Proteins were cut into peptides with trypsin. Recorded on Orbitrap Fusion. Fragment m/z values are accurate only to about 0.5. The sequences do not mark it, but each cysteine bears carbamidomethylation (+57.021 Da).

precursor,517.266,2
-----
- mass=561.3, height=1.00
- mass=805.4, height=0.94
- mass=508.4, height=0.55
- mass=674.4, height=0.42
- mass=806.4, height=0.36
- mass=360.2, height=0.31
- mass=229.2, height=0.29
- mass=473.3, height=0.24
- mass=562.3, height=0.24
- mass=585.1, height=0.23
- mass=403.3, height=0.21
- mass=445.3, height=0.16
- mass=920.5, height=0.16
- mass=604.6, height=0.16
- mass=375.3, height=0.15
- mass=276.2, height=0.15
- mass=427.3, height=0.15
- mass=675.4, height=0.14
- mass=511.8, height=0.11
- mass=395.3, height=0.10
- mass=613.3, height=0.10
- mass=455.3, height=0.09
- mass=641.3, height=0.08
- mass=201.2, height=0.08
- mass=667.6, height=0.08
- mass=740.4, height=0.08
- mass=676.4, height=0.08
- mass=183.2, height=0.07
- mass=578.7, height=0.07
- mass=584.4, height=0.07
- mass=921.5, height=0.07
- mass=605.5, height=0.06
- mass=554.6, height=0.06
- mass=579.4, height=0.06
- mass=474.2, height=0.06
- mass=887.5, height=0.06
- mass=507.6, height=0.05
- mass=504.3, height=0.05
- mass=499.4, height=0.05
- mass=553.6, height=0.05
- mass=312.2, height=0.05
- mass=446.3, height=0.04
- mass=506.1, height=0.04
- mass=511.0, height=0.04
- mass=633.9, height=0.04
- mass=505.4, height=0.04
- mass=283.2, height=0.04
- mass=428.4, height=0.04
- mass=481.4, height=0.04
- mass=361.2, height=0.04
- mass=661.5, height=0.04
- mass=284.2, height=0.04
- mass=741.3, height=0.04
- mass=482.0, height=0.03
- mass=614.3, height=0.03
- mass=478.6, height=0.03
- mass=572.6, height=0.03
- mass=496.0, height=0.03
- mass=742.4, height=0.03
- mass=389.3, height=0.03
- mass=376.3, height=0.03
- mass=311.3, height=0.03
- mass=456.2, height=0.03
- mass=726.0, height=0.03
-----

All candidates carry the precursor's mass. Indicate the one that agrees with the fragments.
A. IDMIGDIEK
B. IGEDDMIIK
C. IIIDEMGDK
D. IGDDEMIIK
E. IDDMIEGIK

IDMIGDIEK, option A. b and y ions that find a matching peak: 12 for A, 4 for B, 5 for C, 4 for D and 6 for E.

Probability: 99%
Assignments: 201.2 a2, 229.2 b2, 276.2 y2, 360.2 b3, 361.2 b3 isotope, 389.3 y3, 403.3 y7++, 445.3 a4, 455.3 b4-H2O, 456.2 b4-H2O isotope, 473.3 b4, 474.2 b4 isotope, 504.3 y4, 508.4 parent-H2O++, 561.3 y5, 562.3 y5 isotope, 674.4 y6, 675.4 y6 isotope, 740.4 b7-H2O, 741.3 b7-H2O isotope, 805.4 y7, 806.4 y7 isotope, 887.5 b8, 920.5 y8, 921.5 y8 isotope